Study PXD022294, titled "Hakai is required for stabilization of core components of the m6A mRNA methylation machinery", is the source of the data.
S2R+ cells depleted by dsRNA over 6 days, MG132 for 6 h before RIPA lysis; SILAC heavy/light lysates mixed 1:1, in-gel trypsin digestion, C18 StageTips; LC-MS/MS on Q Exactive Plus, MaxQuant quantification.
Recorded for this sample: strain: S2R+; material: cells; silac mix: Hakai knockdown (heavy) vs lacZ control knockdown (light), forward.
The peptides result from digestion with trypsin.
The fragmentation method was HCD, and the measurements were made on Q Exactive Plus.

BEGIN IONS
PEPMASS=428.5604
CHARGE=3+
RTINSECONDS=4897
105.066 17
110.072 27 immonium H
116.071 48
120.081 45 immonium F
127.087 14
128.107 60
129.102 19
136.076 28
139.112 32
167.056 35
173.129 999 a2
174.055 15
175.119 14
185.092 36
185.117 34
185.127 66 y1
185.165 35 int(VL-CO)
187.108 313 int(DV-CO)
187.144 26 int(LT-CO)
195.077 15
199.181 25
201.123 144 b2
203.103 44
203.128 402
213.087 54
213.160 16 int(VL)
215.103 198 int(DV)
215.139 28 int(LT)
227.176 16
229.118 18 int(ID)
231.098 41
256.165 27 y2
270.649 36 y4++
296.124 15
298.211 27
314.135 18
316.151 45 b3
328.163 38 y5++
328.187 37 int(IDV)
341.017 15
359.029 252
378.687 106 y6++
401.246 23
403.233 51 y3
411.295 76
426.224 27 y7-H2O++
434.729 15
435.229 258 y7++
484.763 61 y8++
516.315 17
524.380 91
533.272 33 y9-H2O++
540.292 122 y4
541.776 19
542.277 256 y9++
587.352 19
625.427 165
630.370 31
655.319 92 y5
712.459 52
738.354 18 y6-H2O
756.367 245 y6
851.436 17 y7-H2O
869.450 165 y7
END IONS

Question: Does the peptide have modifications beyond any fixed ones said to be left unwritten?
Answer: Yes. Modification list: a heavy SILAC label on R11.

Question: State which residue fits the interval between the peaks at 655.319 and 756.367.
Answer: That is a gap of 101.048, so it matches threonine (T) (residue mass 101.048).

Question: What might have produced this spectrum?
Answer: SIDVLTDHFAR[+10.0083]
Confidence in the match: high

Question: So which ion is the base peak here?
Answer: What appears at m/z 173.129 is a2, namely the first 2 residues (SI), charge 1+, minus CO.

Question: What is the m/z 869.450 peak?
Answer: The ion y7 accounts for m/z 869.450: the last 7 residues (LTDHFAR), charge 1+.